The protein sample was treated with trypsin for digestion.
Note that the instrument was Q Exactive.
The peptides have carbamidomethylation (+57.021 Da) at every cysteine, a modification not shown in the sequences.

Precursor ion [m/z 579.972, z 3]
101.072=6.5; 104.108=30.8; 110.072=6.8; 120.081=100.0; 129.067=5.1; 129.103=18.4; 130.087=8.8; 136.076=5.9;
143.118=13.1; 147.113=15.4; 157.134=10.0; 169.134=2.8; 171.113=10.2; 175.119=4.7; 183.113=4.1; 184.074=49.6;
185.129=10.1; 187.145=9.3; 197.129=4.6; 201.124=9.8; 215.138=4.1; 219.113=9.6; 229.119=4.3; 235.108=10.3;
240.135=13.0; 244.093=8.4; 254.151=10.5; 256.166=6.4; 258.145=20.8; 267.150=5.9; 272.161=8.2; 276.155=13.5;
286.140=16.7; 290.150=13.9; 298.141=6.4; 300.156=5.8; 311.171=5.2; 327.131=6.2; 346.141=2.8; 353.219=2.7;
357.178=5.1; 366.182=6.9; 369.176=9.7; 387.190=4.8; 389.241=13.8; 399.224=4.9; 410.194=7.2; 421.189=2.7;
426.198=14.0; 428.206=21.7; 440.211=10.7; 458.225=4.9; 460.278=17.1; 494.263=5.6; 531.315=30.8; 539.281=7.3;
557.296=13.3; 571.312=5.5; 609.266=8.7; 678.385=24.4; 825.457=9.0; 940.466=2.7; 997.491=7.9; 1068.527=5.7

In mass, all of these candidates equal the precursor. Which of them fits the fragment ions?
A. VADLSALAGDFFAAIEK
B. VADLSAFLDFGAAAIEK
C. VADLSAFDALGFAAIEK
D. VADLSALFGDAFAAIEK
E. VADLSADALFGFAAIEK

Candidate A, VADLSALAGDFFAAIEK.

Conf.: very high
Ion assignments: int(AG-CO) = 101.07; imm F = 120.08; int(AG) = 129.07; y1-H2O = 129.10; y1-NH3 = 130.09; a2 = 143.12; y1 = 147.11; int(AL-CO) = 157.13; b2 = 171.11; int(LS-H2O) = 183.11; int(AL) = 185.13; int(LS) = 201.12; int(FA) = 219.11; int(DL) = 229.12; int(AGD) = 244.09; int(LSA-H2O) = 254.15; int(ALA) = 256.17; a3 = 258.15; int(LSA) = 272.16; y2 = 276.16; b3 = 286.14; int(FAA) = 290.15; int(ADL) = 300.16; int(LAGD) = 357.18; int(FFA) = 366.18; int(ADLS) = 387.19; y3 = 389.24; b4 = 399.22; y4 = 460.28; y5 = 531.32; b6-H2O = 539.28; b6 = 557.30; y6 = 678.39; y7 = 825.46; y8 = 940.47; y9 = 997.49; y10 = 1068.53